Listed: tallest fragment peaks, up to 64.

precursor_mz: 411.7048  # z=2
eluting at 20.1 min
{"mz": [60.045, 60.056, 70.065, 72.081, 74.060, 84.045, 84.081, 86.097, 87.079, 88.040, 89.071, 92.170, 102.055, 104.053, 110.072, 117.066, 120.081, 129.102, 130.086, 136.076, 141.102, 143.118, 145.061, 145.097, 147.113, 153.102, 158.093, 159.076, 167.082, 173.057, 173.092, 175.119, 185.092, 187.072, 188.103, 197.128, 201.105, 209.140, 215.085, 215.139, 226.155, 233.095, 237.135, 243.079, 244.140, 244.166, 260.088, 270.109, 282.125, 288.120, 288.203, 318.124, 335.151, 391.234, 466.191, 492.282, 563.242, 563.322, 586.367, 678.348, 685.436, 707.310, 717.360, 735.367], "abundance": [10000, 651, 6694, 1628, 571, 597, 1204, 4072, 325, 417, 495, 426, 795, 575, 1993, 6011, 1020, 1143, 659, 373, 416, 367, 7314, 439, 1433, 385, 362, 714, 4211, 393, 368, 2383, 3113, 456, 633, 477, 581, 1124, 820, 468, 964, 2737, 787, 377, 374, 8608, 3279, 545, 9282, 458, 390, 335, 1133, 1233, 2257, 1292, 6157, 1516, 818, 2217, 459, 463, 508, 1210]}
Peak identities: y1 +K at 147.113, y2 +P at 244.166, y3 +F at 391.234, y4 +T at 492.282, y5 +A at 563.322, y6 +D at 678.348, y7 +G at 735.367, b2 +SG at 145.061, b3 +D at 260.088, y1-H2O at 129.102, y1-NH3 at 130.086, y2-H2O at 226.155, y7-H2O at 717.360, a1 at 60.045, a2 at 117.066, int AT-CO at 145.097, int DA-CO at 159.076, int GD at 173.057, int AT at 173.092, int DA at 187.072, int DAT-H2O at 270.109, int DAT at 288.120, immonium P at 70.065, immonium T at 74.060, immonium K-NH3 at 84.081, immonium D at 88.040, immonium F at 120.081
Likeliest peptide: SGDATFPK
Reliability: 99%
Competing matches: none
Elemental formula: C36H55N9O13
Calculated monoisotopic mass: 821.3919 Da
Matched intensity: 53%
Bonds covered: 7 of 7
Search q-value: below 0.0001
Measured neutral mass: 821.395 Da

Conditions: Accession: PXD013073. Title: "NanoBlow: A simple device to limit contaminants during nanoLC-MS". Sample: Mus musculus. Recorded for this sample: material: brain tryptic digest; dose: 100 ng peptide injected. The digest was prepared with trypsin. Data were collected with HCD fragmentation on Q Exactive.